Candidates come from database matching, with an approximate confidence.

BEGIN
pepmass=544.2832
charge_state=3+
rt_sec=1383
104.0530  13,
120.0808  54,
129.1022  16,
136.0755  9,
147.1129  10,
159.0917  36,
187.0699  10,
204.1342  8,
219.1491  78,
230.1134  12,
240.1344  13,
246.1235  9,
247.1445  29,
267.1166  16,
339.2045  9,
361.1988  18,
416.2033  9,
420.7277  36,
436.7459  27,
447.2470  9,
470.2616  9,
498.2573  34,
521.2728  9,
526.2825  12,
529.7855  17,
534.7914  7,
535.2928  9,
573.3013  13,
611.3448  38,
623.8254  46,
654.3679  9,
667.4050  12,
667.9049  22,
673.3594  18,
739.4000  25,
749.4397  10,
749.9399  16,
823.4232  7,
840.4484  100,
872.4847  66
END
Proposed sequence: EGVVTSWPNKESLGK
Chance of being right: 90%
Modifications: none
Chemical formula: C72H115N19O24
Theoretical neutral mass: 1629.8362 Da
Precursor mass error: -5.2 ppm
Intensity explained: 31%
Bonds covered: 8 of 14
From protein: Chaperone protein HtpG (htpG, B2UP42)
Taxon: Akkermansia muciniphila
Observed mass: 1629.828 Da
Order not shown by the fragments: E1-G2, P8-L13
Peaks accounted for: {"129.10": "y_1-H2O", "147.11": "y_1", "159.09": "imm W", "187.07": "b_2", "204.13": "y_2", "436.75": "y_8²⁺", "521.27": "y_9-NH3²⁺", "529.79": "y_9²⁺", "573.30": "y_10²⁺", "623.83": "y_11²⁺", "673.36": "y_12²⁺", "872.48": "y_8"}
Probable second peptide in the scan: FVTQLHRW (2+), giving b_2 247.14, y_2 361.20, y_3 498.26, y_4 611.34, y_5 739.40, y_6 840.45

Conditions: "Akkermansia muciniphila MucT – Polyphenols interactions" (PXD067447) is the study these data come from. Species sampled: Akkermansia muciniphila ATCC BAA-835. The enzyme used for digestion was trypsin. Instrument: Orbitrap Exploris 480 (fragmentation by HCD).